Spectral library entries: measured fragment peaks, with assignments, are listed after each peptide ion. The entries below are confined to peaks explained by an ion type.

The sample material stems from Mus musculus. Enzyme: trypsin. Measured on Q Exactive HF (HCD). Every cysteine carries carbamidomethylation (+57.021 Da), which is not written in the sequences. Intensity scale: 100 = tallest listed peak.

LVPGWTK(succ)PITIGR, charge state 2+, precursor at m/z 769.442
127.086	4	internal PG-CO
155.081	16	internal PG
159.091	44	immonium W
175.119	8	y(1)
185.164	29	a(2)
213.159	9	b(2)
215.114	2	y(2)-NH3
232.140	13	y(2)
244.108	5	internal GW
288.133	2	internal WT
312.155	2	internal TK(succ)-H2O
330.165	5	internal TK(succ)
341.160	26	internal PGW
345.224	5	y(3)
442.208	11	internal PGWT
442.763	3	y(7)²⁺
446.271	10	y(4)
493.286	2	y(8)²⁺
559.355	3	y(5)
577.320	1	y(9)-H2O²⁺
577.816	2	y(9)-NH3²⁺
586.326	5	y(9)²⁺
639.383	3	y(6)-NH3
654.359	8	b(6)
656.408	100	y(6)
663.363	50	y(11)²⁺
670.319	8	internal PGWTK(succ)
884.518	17	y(7)
985.565	26	y(8)
1171.645	4	y(9)
1228.666	10	y(10)
1325.719	11	y(11)
Probability: 99%

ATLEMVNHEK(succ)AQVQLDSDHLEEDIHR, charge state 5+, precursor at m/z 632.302
101.071	100	immonium Q
102.055	19	immonium E
110.071	53	immonium H
145.097	63	a(2)
173.092	61	b(2)
175.119	64	y(1)
268.165	31	b(3)-H2O
312.177	22	y(2)
425.262	32	y(3)
524.760	30	y(8)²⁺
625.793	18	y(10)²⁺
669.331	17	y(5)
683.300	46	y(11)²⁺
739.846	67	y(12)²⁺
795.362	47	y(13)-NH3²⁺
798.371	37	y(6)
803.871	21	y(13)²⁺
853.405	23	y(14)²⁺
911.448	25	y(7)
Probability: 99%

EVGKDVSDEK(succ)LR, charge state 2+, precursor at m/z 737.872
102.055	3	a(1)
169.097	5	internal VS-H2O
175.118	22	y(1)
186.123	100	internal GK
187.108	3	internal VS
201.123	55	a(2)
211.107	15	b(2)-H2O
229.118	9	b(2)
244.128	2	internal KD
271.176	3	y(2)-NH3
285.191	3	internal VGK
288.203	7	y(2)
301.150	11	internal GKD
396.223	5	b(4)-H2O
400.219	9	internal VGKD
414.230	3	b(4)
511.249	28	b(5)-H2O
516.312	8	y(3)
529.261	10	b(5)
595.305	11	y(9)²⁺
610.320	10	b(6)-H2O
614.809	3	y(10)-H2O²⁺
623.814	20	y(10)²⁺
628.326	6	b(6)
645.356	22	y(4)
673.351	5	y(11)²⁺
728.865	32	precursor-H2O²⁺
760.382	11	y(5)
829.398	2	y(6)-H2O
847.413	50	y(6)
946.480	27	y(7)
1061.509	52	y(8)
1189.591	2	y(9)
1246.625	13	y(10)
Probability: 99%